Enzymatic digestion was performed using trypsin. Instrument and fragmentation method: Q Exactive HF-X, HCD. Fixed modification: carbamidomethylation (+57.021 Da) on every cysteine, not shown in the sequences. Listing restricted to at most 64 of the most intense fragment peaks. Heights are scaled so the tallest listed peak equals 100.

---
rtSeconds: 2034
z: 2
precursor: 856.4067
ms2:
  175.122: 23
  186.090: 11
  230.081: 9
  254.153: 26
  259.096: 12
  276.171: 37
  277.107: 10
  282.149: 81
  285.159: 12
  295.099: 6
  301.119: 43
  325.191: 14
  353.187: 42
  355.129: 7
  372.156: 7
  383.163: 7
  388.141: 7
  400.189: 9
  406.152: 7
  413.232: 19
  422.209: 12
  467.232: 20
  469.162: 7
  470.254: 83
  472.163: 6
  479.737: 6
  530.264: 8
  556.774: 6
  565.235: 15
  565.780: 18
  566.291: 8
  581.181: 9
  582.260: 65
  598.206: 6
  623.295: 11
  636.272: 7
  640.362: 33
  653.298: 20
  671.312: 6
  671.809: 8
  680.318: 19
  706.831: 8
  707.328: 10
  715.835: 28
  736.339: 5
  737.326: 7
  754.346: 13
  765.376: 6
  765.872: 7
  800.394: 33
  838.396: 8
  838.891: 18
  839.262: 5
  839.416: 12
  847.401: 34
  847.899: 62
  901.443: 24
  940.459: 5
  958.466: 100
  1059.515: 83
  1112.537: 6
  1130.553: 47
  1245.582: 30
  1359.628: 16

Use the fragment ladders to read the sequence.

The precursor appears at m/z 856.4067 with charge 2+; its neutral mass is 1710.799 Da.

From the C-terminus, the y series, with water plus one proton (19.018) as its origin:
y1 175.122: +156.104 = R
y2 276.171: +101.049 = T
y3 413.232: +137.061 = H
y4 470.254: +57.022 = G
y6 640.362: +170.108 = a gap (could be A + V, or G + L/I, in either order)
y7 800.394: +160.032 = C(+57.02)
y8 901.443: +101.049 = T
y9 958.466: +57.023 = G
y10 1059.515: +101.049 = T
y11 1130.553: +71.038 = A
y12 1245.582: +115.029 = D
y13 1359.628: +114.046 = N
From the last y ion up to MH+: 352.18 = a gap (residues unknown)

b ladder (N-terminus first), start = proton (1.007):
b 282.149: +281.142 = a gap (residues unknown)
b 353.187: +71.038 = A
b 467.232: +114.045 = N
b 582.260: +115.028 = D
b 653.298: +71.038 = A
b 754.346: +101.048 = T

What the steps support is <281.142>ANDATGTC<170.108>GHTR; they leave the rest open.

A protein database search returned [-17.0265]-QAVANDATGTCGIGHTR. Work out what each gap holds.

- [-17.0265]-QAV: calculated 281.138, observed 281.142
- GI: calculated 170.106, observed 170.108
Peptide mass: 1710.774 Da (calculated).

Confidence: very high
Fragment annotation: 175.122 = y1 +R, 276.171 = y2 +T, 413.232 = y3 +H, 470.254 = y4 +G, 640.362 = y6 +GI, 800.394 = y7 +C, 901.443 = y8 +T, 958.466 = y9 +G, 479.737 = y9++, 1059.515 = y10 +T, 530.264 = y10++, 1130.553 = y11 +A, 565.780 = y11++, 1245.582 = y12 +D, 623.295 = y12++, 1359.628 = y13 +N, 680.318 = y13++, 715.835 = y14++ +A, 765.376 = y15++ +V, 282.149 = b3 +[-17.0265]-QAV, 353.187 = b4 +A, 467.232 = b5 +N, 582.260 = b6 +D, 653.298 = b7 +A, 754.346 = b8 +T, 940.459 = y9-H2O, 1112.537 = y11-H2O, 556.774 = y11-H2O++, 671.312 = y13-H2O++, 671.809 = y13-NH3++, 706.831 = y14-H2O++, 707.328 = y14-NH3++, 565.235 = b6-NH3, 636.272 = b7-NH3, 736.339 = b8-H2O, 737.326 = b8-NH3, 254.153 = a3, 325.191 = a4, 847.401 = prec-H2O++, 847.899 = prec-NH3++, 186.090 = int(AN), 230.081 = int(ND), 285.159 = int(VAN), 301.119 = int(AND), 372.156 = int(ANDA), 400.189 = int(VAND), 765.872 = y15++ iso1